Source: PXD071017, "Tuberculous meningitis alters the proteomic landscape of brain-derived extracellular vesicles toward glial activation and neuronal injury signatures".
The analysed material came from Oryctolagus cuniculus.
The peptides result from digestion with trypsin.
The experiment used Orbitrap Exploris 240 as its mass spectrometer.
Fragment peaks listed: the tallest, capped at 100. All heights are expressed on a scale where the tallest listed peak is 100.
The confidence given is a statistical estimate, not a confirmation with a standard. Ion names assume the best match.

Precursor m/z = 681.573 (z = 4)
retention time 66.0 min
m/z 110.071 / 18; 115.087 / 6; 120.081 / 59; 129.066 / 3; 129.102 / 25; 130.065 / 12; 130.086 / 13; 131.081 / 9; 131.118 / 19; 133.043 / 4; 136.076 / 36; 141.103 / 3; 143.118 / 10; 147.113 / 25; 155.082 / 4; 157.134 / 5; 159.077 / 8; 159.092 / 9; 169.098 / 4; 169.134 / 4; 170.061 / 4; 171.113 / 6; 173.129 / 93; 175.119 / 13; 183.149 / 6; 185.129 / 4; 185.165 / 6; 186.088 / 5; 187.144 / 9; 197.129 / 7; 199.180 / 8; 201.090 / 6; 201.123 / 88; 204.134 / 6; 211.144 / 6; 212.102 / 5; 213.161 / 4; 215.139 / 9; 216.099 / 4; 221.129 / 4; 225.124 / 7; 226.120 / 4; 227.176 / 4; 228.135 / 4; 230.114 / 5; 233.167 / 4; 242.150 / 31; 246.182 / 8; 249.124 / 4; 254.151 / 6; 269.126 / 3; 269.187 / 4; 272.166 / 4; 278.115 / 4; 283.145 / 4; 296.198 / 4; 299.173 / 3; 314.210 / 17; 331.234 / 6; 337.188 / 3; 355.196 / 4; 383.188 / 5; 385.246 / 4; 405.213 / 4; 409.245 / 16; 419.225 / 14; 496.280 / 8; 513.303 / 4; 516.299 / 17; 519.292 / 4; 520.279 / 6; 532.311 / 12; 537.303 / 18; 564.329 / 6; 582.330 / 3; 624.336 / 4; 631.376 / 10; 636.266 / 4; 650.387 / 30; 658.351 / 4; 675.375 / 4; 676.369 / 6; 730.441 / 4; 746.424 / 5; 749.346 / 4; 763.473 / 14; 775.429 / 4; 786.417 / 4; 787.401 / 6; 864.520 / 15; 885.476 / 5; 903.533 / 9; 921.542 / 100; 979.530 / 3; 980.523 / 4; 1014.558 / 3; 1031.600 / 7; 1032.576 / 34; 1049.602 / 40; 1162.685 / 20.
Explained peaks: 147.11 (y1), 204.13 (y2), 419.23 (y4), 532.31 (y5), 631.38 (y6), 730.44 (y7), 159.08 (b2), 230.11 (b3), 636.27 (b6), 749.35 (b7), 129.10 (y1-H2O), 130.09 (y1-NH3), 212.10 (b3-H2O), 131.08 (a2), 110.07 (Imm-H), 120.08 (Imm-F), 133.04 (Imm-C(cam)), 136.08 (Imm-Y)
Leading candidate: SAAEYNIFEGMEC[Carbamidomethyl]HGSPLVVISQGK [probable]
Molecular formula: C118H183N31O39S2 | Monoisotopic mass: 2722.2731 Da | Intensity explained: 22% | Backbone bonds with an ion: 10 of 24 | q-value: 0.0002 | Precursor neutral mass: 2722.263 Da | Stretches of unproven order: S1-A2, E4-N6, F8-L18, S22-Q23
Likely co-fragmented peptide: SLLQGTILQYVK, 2+, precursor 681.90. Ions: 201.12 (b2), 246.18 (y2), 314.21 (b3), 409.25 (y3), 537.30 (y4), 650.39 (y5), 763.47 (y6), 864.52 (y7), 921.54 (y8), 1049.60 (y9), 1162.69 (y10)